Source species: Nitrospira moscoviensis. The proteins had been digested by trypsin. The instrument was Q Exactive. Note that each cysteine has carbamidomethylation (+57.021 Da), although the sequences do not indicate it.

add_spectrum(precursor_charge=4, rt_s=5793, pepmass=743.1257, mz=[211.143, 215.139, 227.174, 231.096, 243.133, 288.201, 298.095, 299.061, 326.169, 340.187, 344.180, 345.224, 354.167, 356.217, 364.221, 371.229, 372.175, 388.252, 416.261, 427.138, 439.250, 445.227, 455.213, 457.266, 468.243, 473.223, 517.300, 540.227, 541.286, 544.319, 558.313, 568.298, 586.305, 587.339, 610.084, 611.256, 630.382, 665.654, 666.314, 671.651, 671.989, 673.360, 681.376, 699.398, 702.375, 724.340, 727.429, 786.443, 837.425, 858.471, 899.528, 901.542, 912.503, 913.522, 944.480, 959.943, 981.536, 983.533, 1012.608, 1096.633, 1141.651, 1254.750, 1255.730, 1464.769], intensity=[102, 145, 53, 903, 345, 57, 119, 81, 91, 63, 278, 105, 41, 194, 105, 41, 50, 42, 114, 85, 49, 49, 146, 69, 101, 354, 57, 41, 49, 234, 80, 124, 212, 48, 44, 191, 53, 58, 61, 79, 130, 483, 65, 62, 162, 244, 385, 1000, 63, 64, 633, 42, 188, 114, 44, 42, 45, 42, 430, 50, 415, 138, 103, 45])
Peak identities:
298.095	b2
364.221	y6^2
371.229	y3-NH3
388.252	y3
427.138	b3
517.300	y4
540.227	b4
611.256	b5
630.382	y5
671.651	b18^3
671.989	b18^3 13C
724.340	b6
727.429	y6
837.425	b7
858.471	y7
Likeliest peptide: CHELALLADELLHTHGSDVMPLEQLK
Confidence: 0.90
PTMs: only the fixed ones
Calculated mass: 2968.4787 Da
Explained intensity: 17%
Bond coverage: 12 of 25
Protein: TniQ domain-containing protein (NITMOv2_0117, A0A0K2G7H6)
Location: 206-231
Observed mass: 2968.474 Da
Order taken from the database: C1-H2, A8-D18, Q24-K26